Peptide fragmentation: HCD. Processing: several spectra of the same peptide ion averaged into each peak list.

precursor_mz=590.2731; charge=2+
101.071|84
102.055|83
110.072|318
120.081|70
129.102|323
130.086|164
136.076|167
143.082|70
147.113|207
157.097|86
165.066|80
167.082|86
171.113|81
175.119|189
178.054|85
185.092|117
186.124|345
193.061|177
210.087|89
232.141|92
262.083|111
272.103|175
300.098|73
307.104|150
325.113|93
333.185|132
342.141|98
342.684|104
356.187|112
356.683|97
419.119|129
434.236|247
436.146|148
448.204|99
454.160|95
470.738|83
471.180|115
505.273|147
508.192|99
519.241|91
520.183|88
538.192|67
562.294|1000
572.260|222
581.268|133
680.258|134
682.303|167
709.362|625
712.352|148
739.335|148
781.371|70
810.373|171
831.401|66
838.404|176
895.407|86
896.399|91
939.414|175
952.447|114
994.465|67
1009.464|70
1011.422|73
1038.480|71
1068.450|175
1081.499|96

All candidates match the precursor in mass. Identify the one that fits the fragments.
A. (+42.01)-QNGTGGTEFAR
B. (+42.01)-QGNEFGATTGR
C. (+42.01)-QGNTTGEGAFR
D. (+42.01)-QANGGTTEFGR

The answer is B. Matched b and y ions by option: 6 for A, 12 for B, 5 for C and 3 for D.

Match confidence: 99%
Ions assigned: 175.119 [y1]; 232.141 [y2]; 333.185 [y3]; 434.236 [y4]; 505.273 [y5]; 562.294 [y6]; 709.362 [y7]; 838.404 [y8]; 952.447 [y9]; 1009.464 [y10]; 342.141 [b3]; 471.180 [b4]; 210.087 [b2-H2O]; 325.113 [b3-NH3]; 454.160 [b4-NH3]; 143.082 [a1]; 581.268 [precursor-H2O++]; 101.071 [immonium Q]; 102.055 [immonium E]; 120.081 [immonium F]